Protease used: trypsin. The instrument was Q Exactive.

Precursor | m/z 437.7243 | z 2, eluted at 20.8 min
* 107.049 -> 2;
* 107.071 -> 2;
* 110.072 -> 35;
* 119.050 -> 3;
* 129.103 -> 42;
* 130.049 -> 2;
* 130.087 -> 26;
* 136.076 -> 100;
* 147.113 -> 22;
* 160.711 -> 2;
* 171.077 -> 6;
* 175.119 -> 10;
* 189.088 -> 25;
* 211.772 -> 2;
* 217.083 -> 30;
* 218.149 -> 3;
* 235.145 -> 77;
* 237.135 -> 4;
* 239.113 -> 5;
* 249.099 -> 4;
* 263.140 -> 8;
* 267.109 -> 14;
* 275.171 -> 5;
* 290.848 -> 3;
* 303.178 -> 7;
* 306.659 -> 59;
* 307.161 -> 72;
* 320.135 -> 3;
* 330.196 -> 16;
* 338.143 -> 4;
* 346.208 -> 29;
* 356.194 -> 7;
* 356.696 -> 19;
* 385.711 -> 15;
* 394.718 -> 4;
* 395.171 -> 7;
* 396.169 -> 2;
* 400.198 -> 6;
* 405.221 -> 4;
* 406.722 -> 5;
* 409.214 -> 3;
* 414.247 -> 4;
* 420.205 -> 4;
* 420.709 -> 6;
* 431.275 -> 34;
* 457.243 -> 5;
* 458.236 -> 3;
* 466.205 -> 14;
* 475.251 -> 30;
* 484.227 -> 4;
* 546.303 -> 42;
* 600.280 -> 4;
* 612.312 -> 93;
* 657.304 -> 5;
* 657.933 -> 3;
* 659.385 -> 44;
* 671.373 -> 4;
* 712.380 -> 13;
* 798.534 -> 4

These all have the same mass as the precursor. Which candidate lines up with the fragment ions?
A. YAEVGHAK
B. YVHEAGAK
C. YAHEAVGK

Option B.

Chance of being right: 0.99
What each peak is: imm. H = 110.072; y1-H2O = 129.103; y1-NH3 = 130.087; imm. Y = 136.076; y1 = 147.113; y2 = 218.149; a2 = 235.145; int VH = 237.135; int HE-CO = 239.113; int HE-H2O = 249.099; b2 = 263.140; int HE = 267.109; y3 = 275.171; y6++ = 306.659; y4 = 346.208; y7++ = 356.194; int HEAG = 395.171; b3 = 400.198; y5-H2O = 457.243; y5 = 475.251; b5 = 600.280; y6 = 612.312; b6 = 657.304